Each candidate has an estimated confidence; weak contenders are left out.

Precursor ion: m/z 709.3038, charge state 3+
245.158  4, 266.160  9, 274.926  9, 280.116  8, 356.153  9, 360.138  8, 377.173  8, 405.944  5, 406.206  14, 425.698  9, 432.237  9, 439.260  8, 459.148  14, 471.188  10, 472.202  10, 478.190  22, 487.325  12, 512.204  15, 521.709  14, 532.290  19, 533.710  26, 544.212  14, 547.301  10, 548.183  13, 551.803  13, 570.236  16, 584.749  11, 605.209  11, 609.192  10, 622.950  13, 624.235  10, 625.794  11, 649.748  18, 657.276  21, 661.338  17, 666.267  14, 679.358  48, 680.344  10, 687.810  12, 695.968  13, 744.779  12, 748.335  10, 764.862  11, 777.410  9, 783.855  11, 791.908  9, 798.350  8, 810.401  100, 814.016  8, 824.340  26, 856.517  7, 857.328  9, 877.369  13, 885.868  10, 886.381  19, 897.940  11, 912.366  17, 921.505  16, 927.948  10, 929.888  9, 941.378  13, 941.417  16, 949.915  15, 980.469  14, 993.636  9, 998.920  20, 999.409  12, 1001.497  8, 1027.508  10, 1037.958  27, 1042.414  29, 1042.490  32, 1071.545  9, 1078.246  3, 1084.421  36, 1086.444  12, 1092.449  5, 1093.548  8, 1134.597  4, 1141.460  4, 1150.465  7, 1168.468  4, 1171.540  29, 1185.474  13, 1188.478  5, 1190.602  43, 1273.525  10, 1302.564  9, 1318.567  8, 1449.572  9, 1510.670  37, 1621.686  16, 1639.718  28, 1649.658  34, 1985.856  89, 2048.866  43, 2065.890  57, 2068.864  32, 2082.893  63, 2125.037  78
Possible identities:
1. MFFTC[+57.0215]GPNEAM[+15.9949]VVSGFC[+57.0215]R - 60%
Measured neutral mass: 2124.890 Da
Peak annotations: y9 = 1042.49, b9 = 1084.42, y10 = 1171.54

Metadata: Species: Homo sapiens. Protein cleavage by trypsin. MS instrument: timsTOF Pro. Fragment m/z values are singly charged equivalents where a charge could be assigned, and as recorded otherwise.